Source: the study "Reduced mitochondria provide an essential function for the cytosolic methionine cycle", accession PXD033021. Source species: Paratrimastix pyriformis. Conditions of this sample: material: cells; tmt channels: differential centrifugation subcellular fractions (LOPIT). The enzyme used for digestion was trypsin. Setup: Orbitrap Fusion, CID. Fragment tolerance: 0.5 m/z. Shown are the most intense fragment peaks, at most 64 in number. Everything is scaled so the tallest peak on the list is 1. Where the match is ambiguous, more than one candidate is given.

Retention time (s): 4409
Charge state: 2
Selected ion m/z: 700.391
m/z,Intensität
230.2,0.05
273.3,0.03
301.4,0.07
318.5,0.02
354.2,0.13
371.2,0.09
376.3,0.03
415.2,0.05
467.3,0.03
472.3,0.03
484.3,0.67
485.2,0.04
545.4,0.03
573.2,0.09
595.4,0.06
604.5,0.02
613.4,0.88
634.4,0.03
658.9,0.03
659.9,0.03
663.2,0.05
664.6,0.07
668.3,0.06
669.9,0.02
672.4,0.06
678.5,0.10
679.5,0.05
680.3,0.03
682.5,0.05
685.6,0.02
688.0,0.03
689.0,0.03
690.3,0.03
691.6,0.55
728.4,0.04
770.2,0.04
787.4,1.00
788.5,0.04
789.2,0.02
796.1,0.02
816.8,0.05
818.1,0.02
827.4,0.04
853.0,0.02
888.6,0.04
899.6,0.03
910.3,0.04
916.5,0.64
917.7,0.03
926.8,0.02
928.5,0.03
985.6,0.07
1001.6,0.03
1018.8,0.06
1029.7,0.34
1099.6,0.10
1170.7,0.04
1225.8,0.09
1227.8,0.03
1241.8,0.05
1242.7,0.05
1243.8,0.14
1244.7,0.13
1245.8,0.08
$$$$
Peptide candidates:
1. (+229.16)-ANGTVDEIPVR [0.99]
Formula: C57[13C]4H103N16[15N]O20 | Share of listed intensity explained: 76% | Backbone bonds with an ion: 9 of 10 | Measured neutral mass: 1398.767 Da | Stretches of unproven order: P9-V10
Fragment matches:
  273.3 a1
  301.4 b1
  354.2 y3-NH3
  371.2 y3
  415.2 b2
  467.3 y4-NH3
  472.3 b3
  484.3 y4
  485.2 y4 M+1
  545.4 a4
  573.2 b4
  595.4 y5-H2O
  613.4 y5
  672.4 b5
  691.6 prec-H2O²⁺
  728.4 y6
  787.4 b6
  788.5 b6 M+1
  827.4 y7
  899.6 b7-NH3
  916.5 b7
  928.5 y8
  985.6 y9
  1001.6 a8
  1029.7 b8
  1099.6 y10
  1225.8 b10